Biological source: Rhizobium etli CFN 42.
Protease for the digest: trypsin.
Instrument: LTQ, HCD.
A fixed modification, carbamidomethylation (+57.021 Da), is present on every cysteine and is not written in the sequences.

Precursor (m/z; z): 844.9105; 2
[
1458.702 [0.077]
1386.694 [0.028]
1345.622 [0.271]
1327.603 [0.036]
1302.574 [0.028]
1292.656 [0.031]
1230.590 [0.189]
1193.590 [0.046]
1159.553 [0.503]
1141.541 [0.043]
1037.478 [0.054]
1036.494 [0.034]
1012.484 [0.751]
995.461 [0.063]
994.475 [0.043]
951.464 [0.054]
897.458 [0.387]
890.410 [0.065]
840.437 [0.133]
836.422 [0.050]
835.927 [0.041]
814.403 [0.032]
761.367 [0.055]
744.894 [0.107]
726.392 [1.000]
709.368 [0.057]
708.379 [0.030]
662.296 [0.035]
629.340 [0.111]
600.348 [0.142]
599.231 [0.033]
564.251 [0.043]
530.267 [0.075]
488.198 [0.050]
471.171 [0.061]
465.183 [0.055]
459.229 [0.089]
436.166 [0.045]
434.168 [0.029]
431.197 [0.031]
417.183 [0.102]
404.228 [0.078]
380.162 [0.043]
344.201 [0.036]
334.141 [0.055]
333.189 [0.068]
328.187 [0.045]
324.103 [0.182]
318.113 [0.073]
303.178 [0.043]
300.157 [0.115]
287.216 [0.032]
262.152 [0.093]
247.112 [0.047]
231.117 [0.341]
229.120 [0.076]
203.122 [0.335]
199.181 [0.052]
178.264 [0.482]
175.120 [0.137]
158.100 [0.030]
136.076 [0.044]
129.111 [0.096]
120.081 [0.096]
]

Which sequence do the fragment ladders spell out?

The precursor, m/z 844.9105 with charge state 2+, has neutral mass 1687.806 Da.

We read the y series from the C-terminus, starting from water plus a proton (19.018):
y1 175.120: +156.102 = R
y2 262.152: +87.032 = S
y3 333.189: +71.037 = A
y4 404.228: +71.039 = A
y6 629.340: +225.112 = tentatively P + Q, order unknown
y7 726.392: +97.052 = P
y8 840.437: +114.045 = N
y9 897.458: +57.021 = G
y10 1012.484: +115.026 = possibly D
y11 1159.553: +147.069 = F
y12 1230.590: +71.037 = A
y13 1345.622: +115.032 = D
y14 1458.702: +113.080 = L/I
From the last y ion up to MH+: 230.11 = tentatively M + V, order unknown

Series: b; read from: N-terminus; start: a proton (1.007):
b2 231.117: +230.110 = tentatively E + T, or M + V, order unknown
b3 344.201: +113.084 = L/I
b4 459.229: +115.028 = D
b5 530.267: +71.038 = A

That gives [230.110]LDAF[115.026]GNP[225.112]AASR; these steps do not settle the rest. Read L as L or I.

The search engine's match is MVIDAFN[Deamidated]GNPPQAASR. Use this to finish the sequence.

MV weighs 230.109, for the gap of 230.110.
N[Deamidated] weighs 115.027, for the gap of 115.026.
PQ weighs 225.111, for the gap of 225.112.
Total: 1687.799 Da calculated, 1687.806 Da from the precursor.

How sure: 99%
Fragment assignments: immonium F 120.081; y1 175.120; a2 203.122; int. ID 229.120; b2 231.117; y2 262.152; int. IDA 300.157; int. VID 328.187; y3 333.189; int. DAF 334.141; b3 344.201; y4 404.228; int. FN[Deamidated]GN 434.168; b4 459.229; b5 530.267; y6 629.340; y7-H2O 708.379; y7-NH3 709.368; y7 726.392; y8 840.437; y9 897.458; y10-H2O 994.475; y10-NH3 995.461; y10 1012.484; y11-H2O 1141.541; y11 1159.553; y12 1230.590; y13-H2O 1327.603; y13 1345.622; y14 1458.702